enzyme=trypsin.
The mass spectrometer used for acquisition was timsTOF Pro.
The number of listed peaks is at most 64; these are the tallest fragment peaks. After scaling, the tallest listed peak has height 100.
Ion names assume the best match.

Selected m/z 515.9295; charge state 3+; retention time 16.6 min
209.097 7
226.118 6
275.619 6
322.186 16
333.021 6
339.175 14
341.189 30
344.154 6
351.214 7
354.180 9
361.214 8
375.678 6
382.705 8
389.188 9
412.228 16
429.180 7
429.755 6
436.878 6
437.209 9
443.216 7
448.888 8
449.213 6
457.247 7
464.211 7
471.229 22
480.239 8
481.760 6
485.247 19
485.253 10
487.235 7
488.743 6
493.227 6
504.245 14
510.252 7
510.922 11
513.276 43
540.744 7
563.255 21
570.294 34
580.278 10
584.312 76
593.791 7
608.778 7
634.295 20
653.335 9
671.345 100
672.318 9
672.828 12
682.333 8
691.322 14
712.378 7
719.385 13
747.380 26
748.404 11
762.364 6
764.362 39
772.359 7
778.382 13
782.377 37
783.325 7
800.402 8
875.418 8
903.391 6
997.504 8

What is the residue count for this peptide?
Its length is 14 residues.

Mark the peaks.
* 671.35 = y_7+
* 584.31 = b_5+
* 513.28 = y_5+
* 782.38 = y_8-NH3+
* 570.29 = y_6+
* 341.19 = y_3+
* 747.38 = b_6+
* 563.26 = internal HYVY
* 412.23 = y_4+
* 322.19 = b_3+
* 691.32 = b_13-H2O++
* 719.39 = a_6+
* 672.83 = y_12-NH3++
* 485.25 = b_4+
* 653.34 = y_7-H2O+
* 672.32 = y_12-H2O++
* 480.24 = b_8-NH3++
* 510.25 = prec-NH3+++
* 488.74 = b_8++

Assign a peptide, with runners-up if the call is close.
IAHYVYQTGTAHGK 0.99